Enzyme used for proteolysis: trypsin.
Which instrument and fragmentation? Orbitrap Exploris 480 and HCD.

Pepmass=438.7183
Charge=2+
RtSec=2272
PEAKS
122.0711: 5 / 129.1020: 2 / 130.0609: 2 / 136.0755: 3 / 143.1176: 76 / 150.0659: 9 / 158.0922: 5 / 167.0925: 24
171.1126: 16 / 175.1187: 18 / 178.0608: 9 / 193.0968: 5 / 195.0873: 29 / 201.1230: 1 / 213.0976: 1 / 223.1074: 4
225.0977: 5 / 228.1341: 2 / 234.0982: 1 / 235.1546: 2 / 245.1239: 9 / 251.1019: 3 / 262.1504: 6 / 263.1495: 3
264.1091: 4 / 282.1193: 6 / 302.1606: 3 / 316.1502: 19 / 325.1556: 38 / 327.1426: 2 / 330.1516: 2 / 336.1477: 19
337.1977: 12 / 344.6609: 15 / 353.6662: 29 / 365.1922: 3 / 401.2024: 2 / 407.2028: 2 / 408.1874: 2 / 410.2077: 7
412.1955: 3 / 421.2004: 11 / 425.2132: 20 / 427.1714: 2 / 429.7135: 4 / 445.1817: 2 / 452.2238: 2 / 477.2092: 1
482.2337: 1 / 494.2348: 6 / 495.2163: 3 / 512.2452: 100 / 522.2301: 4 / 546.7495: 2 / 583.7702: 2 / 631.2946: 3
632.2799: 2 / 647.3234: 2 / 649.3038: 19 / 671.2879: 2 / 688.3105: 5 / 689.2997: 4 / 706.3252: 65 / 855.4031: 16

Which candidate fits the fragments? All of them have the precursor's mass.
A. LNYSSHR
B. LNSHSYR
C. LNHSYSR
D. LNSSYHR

Result: C, LNHSYSR. b and y ions matched in the spectrum: 4 for A, 6 for B, 9 for C and 4 for D.

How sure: very high, 99%
Labelled peaks: [(136.0755, "Imm-Y"), (158.0922, "y1-NH3"), (175.1187, "y1"), (223.1074, "internal-SY-CO"), (225.0977, "internal-HS"), (228.1341, "b2"), (245.1239, "y2-NH3"), (251.1019, "internal-SY"), (262.1504, "y2"), (316.1502, "y5-H2O(2+)"), (325.1556, "y5(2+)"), (337.1977, "a3"), (365.1922, "b3"), (407.2028, "y3-H2O"), (408.1874, "y3-NH3"), (425.2132, "y3"), (429.7135, "p-H2O(2+)"), (452.2238, "b4"), (494.2348, "y4-H2O"), (495.2163, "y4-NH3"), (512.2452, "y4"), (631.2946, "y5-H2O"), (632.2799, "y5-NH3"), (649.3038, "y5")]